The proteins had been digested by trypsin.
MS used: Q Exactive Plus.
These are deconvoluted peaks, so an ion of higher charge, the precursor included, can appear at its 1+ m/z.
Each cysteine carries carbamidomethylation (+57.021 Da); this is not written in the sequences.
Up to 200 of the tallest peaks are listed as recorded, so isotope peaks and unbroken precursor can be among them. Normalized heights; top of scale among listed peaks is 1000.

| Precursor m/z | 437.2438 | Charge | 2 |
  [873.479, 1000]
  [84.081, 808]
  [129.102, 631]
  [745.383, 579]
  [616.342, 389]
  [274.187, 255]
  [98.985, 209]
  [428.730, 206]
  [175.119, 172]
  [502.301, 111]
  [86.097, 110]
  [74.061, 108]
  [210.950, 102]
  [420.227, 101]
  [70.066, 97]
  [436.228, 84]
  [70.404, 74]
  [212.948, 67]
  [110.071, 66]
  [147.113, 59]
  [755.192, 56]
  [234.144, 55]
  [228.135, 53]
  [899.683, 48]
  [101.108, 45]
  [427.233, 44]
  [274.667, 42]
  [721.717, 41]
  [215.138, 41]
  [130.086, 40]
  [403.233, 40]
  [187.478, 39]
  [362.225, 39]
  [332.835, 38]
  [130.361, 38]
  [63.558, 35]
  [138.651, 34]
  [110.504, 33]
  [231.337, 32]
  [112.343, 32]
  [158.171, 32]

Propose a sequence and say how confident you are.
KENVEVR
Chance of being right: 0.99

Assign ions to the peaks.
immonium K-NH3 84.081, a1 101.108, y1 175.119, y2 274.187, y3 403.233, p-NH3 2+ 428.730, y4 502.301, y5 616.342, y6 745.383, p 873.479

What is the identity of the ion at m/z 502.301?
Identity of m/z 502.301: y4 - the last 4 residues (VEVR), charge 1+.

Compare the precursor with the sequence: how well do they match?
The theoretical value, m/z 437.2431, yields a relative error of +1.7 ppm.

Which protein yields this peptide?
Type IV pilus inner membrane component PilM (pilM, G3XD28), residues 148 to 154.

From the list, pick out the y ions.
y1, y2, y3, y4, y5 and y6.